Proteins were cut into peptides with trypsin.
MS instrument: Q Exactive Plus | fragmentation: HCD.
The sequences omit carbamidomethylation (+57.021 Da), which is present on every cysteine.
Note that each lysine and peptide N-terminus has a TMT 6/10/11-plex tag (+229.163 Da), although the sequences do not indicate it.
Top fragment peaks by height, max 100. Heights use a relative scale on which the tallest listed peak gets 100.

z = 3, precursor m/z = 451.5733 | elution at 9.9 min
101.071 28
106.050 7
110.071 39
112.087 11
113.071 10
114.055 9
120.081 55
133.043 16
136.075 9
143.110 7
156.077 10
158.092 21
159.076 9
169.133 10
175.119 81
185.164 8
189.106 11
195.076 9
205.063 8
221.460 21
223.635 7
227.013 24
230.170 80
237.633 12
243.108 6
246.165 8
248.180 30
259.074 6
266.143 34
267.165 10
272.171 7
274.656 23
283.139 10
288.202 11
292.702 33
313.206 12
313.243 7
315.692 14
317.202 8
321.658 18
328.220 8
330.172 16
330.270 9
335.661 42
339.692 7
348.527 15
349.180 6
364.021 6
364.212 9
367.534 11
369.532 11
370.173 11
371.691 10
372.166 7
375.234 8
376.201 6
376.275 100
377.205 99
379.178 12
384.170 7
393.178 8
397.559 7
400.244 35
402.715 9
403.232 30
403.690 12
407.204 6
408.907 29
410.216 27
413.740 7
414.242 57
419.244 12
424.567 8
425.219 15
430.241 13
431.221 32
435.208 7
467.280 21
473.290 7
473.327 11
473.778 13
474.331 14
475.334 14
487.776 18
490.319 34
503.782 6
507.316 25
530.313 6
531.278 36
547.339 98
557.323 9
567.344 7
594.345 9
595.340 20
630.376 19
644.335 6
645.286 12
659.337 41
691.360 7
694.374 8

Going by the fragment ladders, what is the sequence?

In neutral form, the 3+ precursor at m/z 451.5733 has a mass of 1351.698 Da.

y series (read from the C-terminus; start 19.018, water plus a proton):
y1 376.275: +357.257 = K(+229.16)
y2 490.319: +114.044 = N
y3 547.339: +57.020 = G
y4 694.374: +147.035 = M(+15.99)
Beyond the last y ion, up to the whole peptide (MH+): 658.33 = a gap that this step does not resolve

The b ions, taken from the N-terminus, build up from a proton (1.007):
b1 377.205: +376.198 = M(+15.99) with the terminal +229.16
b3 531.278: +154.073 = maybe G + P; order not shown
b4 659.337: +128.059 = Q

Result: M[Oxidation](154.073 Da)QM[Oxidation]GNK, incomplete where a mass is shown.

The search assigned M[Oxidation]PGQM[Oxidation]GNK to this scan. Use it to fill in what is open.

PG accounts for the 154.073 gap (calc. 154.074).
The peptide's calculated mass is 1351.699 Da.

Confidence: 99%
Annotated peaks: 101.07 (imm. Q); 230.17 (whole tag); 283.14 (internal PGQ); 376.28 (y1); 377.21 (b1); 430.24 (prec-CH4SO(3+)); 467.28 (b3-CH4SO); 473.29 (y2-NH3); 490.32 (y2); 530.31 (y3-NH3); 531.28 (b3); 547.34 (y3); 595.34 (b4-CH4SO); 630.38 (y4-CH4SO); 659.34 (b4); 694.37 (y4)